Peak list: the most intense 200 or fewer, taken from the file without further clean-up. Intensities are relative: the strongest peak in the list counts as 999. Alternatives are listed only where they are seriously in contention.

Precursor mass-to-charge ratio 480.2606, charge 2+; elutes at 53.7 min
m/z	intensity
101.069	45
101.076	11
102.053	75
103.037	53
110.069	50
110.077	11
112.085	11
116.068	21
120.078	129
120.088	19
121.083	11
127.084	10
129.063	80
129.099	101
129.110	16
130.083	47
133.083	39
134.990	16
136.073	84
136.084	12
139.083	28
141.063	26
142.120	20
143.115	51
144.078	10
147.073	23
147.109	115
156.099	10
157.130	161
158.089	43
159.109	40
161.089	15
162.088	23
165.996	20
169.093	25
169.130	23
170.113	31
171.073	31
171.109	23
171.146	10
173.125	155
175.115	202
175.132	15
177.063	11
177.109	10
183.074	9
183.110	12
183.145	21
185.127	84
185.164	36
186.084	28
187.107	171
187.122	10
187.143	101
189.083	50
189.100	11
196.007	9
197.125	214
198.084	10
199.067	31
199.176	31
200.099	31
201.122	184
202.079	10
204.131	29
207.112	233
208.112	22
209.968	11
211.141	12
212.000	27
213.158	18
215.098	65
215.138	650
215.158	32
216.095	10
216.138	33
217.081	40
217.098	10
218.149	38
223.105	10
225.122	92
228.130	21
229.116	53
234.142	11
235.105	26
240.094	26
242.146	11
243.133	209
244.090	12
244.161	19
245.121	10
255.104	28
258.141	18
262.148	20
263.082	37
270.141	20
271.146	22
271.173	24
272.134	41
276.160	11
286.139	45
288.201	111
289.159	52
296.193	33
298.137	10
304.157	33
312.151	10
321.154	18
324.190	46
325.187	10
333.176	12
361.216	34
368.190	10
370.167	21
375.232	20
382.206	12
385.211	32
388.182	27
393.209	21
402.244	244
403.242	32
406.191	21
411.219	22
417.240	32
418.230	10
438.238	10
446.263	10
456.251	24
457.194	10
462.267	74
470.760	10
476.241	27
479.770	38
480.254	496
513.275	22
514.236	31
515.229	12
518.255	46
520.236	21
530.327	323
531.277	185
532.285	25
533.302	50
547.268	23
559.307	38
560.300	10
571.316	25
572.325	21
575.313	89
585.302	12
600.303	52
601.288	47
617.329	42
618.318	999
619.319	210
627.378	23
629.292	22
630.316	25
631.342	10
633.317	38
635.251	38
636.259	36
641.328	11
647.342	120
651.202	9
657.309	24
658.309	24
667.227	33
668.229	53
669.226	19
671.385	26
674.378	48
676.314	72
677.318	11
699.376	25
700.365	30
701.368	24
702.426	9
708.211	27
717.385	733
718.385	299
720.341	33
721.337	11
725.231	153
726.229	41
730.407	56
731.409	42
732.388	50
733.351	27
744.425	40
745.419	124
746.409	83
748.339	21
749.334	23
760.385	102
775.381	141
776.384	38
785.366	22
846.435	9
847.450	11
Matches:
- DVAVVDVSR - good
- EIVSELNR - speculative
Modifications: none | Intensity explained: 8% | Source protein: Retropepsin-like aspartic endopeptidase domain-containing protein (VC_A0514, Q9KM74) | Taxon: Vibrio cholerae | Residues the ladder does not order: D1-V2
Annotated peaks under the best match:
- imm(R-NH3), 112.085
- y1-NH3, 158.089
- y1, 175.115
- a2, 187.107
- b2, 215.098
- y2-NH3, 245.121
- a3, 258.141
- y2, 262.148
- b3, 286.139
- y3, 361.216
- b4, 385.211
- y4, 476.241
- y5, 575.313
- y6, 674.378
- y7, 745.419

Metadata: The specimen is from Vibrio cholerae O1 biovar El Tor str. N16961. The sample: material: cell lysate immunoprecipitate; genotype: wild type with empty vector control; treatment: anti-FLAG pull-down; medium: LB; time: mid-log phase. Proteins were digested with trypsin. Peptides were fragmented with HCD and the spectra were recorded on Q Exactive Plus.